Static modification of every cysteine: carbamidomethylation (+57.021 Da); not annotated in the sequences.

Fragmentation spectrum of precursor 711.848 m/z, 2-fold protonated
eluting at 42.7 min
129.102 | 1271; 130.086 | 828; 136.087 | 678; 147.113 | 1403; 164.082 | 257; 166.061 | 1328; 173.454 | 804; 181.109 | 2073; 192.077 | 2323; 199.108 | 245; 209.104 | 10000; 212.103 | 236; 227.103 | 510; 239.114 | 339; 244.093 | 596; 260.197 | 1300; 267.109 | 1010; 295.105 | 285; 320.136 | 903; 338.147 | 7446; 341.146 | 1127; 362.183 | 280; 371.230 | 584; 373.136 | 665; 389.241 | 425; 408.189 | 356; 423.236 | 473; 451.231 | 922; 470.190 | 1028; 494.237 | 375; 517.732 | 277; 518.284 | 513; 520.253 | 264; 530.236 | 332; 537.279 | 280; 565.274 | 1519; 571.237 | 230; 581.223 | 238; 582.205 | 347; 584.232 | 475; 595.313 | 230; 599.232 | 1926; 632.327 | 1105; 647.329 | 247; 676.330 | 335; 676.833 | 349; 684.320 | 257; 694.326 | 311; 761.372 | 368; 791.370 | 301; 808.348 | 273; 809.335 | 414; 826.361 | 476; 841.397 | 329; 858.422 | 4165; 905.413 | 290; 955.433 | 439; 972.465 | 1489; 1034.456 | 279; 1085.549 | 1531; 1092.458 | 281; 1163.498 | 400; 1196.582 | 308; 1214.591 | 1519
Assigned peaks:
| m/z | ion |
|---|---|
| 147.113 | y1 |
| 260.197 | y2 |
| 389.241 | y3 |
| 518.284 | y4 |
| 632.327 | y5 |
| 761.372 | y6 |
| 858.422 | y7 |
| 972.465 | y8 |
| 1085.549 | y9 |
| 1214.591 | y10 |
| 676.330 | y11 2+ |
| 209.104 | b2 |
| 338.147 | b3 |
| 451.231 | b4 |
| 565.274 | b5 |
| 791.370 | b7 |
| 905.413 | b8 |
| 1034.456 | b9 |
| 517.732 | b9 2+ |
| 1163.498 | b10 |
| 129.102 | y1-H2O |
| 130.086 | y1-NH3 |
| 371.230 | y3-H2O |
| 841.397 | y7-NH3 |
| 955.433 | y8-NH3 |
| 1196.582 | y10-H2O |
| 320.136 | b3-H2O |
| 181.109 | a2 |
| 423.236 | a4 |
| 537.279 | a5 |
| 199.108 | int PE-CO |
| 212.103 | int NP |
| 227.103 | int PE |
| 239.114 | int HE-CO |
| 244.093 | int EN |
| 267.109 | int HE |
| 341.146 | int NPE |
| 373.136 | int ENE |
| 470.190 | int PENE |
| 494.237 | int HEIN |
| 599.232 | int PENEE |
| 676.833 | y11 2+ 13C |
Best hit: AHEINPENEEIK (secure, 99%)
Formula: C60H95N17O23 | Calculated mass: 1421.6787 Da | Backbone bonds with an ion: 11 of 11 | Taxon: Fusobacterium nucleatum | Stretches of unproven order: none

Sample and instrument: Sampled organism(s): Fusobacterium nucleatum subsp. nucleatum ATCC 23726. Sample conditions: strain: ATCC 23726; material: cells; genome: NZ_CP028109.1. Protease: trypsin. Acquired on Orbitrap Fusion with HCD.